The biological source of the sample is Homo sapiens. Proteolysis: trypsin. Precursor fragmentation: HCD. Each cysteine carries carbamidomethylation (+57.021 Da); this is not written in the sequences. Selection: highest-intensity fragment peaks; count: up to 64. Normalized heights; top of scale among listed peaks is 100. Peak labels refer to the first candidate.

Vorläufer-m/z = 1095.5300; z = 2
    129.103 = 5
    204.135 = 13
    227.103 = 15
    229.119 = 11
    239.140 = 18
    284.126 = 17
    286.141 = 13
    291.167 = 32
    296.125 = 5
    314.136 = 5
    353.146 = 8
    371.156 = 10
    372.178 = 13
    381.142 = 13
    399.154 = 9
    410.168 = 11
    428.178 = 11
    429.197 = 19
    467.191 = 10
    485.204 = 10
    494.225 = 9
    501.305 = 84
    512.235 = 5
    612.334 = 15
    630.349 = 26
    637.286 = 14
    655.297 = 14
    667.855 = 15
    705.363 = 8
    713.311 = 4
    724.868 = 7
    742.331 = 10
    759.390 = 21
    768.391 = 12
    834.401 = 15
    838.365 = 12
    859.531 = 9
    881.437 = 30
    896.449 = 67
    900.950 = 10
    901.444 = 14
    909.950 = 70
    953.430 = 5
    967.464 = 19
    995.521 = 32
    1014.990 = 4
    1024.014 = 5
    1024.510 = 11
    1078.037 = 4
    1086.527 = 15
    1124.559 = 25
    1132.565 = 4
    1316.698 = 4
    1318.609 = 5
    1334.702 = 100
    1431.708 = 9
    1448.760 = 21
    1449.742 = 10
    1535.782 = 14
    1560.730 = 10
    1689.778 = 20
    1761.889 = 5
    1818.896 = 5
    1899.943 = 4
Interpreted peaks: 129.103 y1-H2O+, 204.135 y2+, 227.103 int. PE, 229.119 int. LD, 239.140 b2-H2O+, 284.126 int. GPE, 286.141 int. LDG, 291.167 y3+, 296.125 int. PES-H2O, 314.136 int. PES, 371.156 int. GPES, 372.178 b3+, 399.154 int. DGPE, 428.178 int. PESN, 429.197 b4+, 501.305 y5+, 612.334 y6-H2O+, 630.349 y6+, 637.286 b6-H2O+, 655.297 b6+, 667.855 y12++, 705.363 int. PLEVHE, 724.868 y13++, 742.331 b7+, 759.390 y7+, 768.391 y14++, 838.365 b8-H2O+, 881.437 y16++, 896.449 y8+, 900.950 y17-H2O++, 901.444 y17-NH3++, 909.950 y17++, 953.430 b9+, 967.464 y18++, 995.521 y9+, 1014.990 y19-H2O++, 1024.014 y19++, 1024.510 y19++ isotope, 1086.527 prec-H2O++, 1124.559 y10+, 1316.698 y12-H2O+, 1334.702 y12+, 1431.708 y13-NH3+, 1448.760 y13+, 1535.782 y14+, 1560.730 b14+, 1689.778 b15+, 1761.889 y16+, 1818.896 y17+
Ranking:
1. [Acetyl]-TLDGPESNPLEVHEEPLSGK (0.90)
Modifications: acetylation on the N-terminus | Chemical formula: C94H148N24O36 | Monoisotopic mass: 2189.0488 Da | Explained intensity: 88% | From protein: Raftlin (RFTN1, Q14699) | Protein positions: 257-276 | Measured neutral mass: 2189.045 Da | Order taken from the database: P5-E6, P16-L17, G19-K20